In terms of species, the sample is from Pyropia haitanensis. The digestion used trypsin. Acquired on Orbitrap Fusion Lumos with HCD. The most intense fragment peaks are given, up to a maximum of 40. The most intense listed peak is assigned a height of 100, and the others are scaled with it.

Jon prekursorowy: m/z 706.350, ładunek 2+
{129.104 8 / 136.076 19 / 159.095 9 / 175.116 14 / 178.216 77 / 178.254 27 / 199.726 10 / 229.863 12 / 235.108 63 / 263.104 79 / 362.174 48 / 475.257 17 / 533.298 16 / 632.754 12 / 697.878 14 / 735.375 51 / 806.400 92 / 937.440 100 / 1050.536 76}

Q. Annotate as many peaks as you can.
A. y1 +R = 175.116 | y5 = 533.298 | y7 +SD = 735.375 | y8 +A = 806.400 | y9 +M = 937.440 | y10 +L = 1050.536 | b2 +DF = 263.104 | b3 +V = 362.174 | b4 +L = 475.257 | a2 = 235.108

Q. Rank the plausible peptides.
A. DFVLMASDVTSAR (99%)

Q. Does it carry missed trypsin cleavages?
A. No site was missed.

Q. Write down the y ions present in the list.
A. y1, y5, y7, y8, y9 and y10.

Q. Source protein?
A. Uncharacterized protein (I4F81_000532, A0ACC3BJ17, Pyropia yezoensis), residues 11 to 23.

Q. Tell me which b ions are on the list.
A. b2, b3 and b4.